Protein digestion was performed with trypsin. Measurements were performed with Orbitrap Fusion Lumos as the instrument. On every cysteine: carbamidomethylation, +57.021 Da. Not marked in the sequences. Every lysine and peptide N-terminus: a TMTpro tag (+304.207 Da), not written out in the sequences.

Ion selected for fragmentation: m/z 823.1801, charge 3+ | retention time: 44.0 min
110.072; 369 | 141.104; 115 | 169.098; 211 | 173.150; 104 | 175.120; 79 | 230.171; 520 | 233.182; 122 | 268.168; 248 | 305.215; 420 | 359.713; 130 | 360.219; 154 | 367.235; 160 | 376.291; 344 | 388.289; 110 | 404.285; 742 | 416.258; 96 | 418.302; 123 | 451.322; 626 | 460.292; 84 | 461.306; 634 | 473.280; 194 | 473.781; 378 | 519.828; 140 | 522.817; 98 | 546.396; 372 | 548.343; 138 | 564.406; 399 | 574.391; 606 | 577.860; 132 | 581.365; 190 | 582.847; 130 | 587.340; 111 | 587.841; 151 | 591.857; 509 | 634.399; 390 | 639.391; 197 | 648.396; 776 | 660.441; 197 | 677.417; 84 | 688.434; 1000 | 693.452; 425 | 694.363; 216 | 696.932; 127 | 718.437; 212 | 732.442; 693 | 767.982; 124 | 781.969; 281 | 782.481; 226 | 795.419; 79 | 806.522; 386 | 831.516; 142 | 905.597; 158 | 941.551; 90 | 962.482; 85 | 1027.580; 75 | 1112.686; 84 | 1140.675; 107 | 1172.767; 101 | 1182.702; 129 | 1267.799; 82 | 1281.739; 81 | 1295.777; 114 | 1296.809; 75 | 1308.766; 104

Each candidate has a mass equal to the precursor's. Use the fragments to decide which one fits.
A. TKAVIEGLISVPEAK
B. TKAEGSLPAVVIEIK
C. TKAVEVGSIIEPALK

Option B, TKAEGSLPAVVIEIK.

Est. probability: 90%
Fragment assignments: y1 451.322 | y2 564.406 | y3 693.452 | y4 806.522 | y5 905.597 | y8 1172.767 | b4^2+ 519.828 | b5^2+ 548.343 | b6 1182.702 | b6^2+ 591.857 | b7 1295.777 | b7^2+ 648.396 | b8^2+ 696.932 | b9^2+ 732.442 | b10^2+ 781.969 | b11^2+ 831.516 | y2-H2O 546.396 | b6-H2O^2+ 582.847 | b7-H2O^2+ 639.391 | a7 1267.799 | int. PAV 268.168 | int. PAVV 367.235 | cleaved tag 305.215